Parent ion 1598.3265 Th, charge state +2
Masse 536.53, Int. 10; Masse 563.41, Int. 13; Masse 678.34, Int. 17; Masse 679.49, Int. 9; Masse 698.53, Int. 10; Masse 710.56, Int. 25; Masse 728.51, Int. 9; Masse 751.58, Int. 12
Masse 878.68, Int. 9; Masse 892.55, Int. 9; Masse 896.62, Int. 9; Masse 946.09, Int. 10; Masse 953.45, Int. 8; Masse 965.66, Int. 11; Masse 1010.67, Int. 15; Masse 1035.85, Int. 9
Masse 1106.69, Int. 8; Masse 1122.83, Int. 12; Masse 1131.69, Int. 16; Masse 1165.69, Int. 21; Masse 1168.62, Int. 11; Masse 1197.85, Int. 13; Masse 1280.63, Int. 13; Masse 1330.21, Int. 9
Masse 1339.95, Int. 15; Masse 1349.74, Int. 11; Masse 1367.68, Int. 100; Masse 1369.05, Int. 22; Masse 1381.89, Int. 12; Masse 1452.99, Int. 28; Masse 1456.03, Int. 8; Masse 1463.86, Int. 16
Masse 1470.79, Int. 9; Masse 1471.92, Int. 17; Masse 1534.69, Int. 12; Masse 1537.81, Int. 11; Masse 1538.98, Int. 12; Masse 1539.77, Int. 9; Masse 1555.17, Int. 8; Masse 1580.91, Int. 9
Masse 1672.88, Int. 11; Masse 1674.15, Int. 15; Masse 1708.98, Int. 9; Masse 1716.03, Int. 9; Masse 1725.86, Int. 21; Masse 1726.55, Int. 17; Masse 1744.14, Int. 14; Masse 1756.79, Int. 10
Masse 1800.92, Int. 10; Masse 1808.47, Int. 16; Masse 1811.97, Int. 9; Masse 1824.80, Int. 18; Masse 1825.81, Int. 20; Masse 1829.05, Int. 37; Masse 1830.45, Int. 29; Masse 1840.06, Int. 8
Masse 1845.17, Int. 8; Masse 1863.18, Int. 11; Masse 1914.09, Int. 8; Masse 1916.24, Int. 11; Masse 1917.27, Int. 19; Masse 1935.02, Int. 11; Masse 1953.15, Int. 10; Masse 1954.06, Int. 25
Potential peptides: {"ITVATLEEITATQVTSGISDTVSSIANSSATK": "highly likely, 90%"}
Modified residues: none | Elemental formula: C134H231N35O54 | Calculated monoisotopic mass: 3194.6406 Da | Mass error: -0.7 ppm | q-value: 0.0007 | Precursor neutral mass: 3194.638 Da
Peaks accounted for:
m/z 678.34: y7
m/z 679.49: y7 isotope
m/z 728.51: b7
m/z 1165.69: y12
m/z 1280.63: y13
m/z 1349.74: y14-H2O
m/z 1367.68: y14
m/z 1470.79: b14
m/z 1537.81: y16
m/z 1538.98: y16 isotope
m/z 1716.03: b17
m/z 1725.86: y18
m/z 1811.97: b18-NH3
m/z 1824.80: y19
m/z 1825.81: y19 isotope
m/z 1829.05: b18
m/z 1935.02: y20-H2O

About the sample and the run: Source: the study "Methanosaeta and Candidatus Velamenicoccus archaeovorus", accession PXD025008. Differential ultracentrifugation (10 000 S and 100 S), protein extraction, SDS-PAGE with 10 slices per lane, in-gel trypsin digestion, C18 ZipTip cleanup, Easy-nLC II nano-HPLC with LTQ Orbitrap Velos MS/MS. The sample: run type: fraction series; organism: Methanosaeta and Candidatus Velamenicoccus archaeovorus (enrichment culture); material: cells; medium: methanogenic medium with limonene as carbon source; extract: 10 000 S pellet (10kS cells); fraction: gel slice 02. Digestion enzyme: trypsin. For these measurements the instrument was LTQ Orbitrap Velos and fragmentation was done by CID. Fragment masses are of low resolution, good to about 0.5 m/z.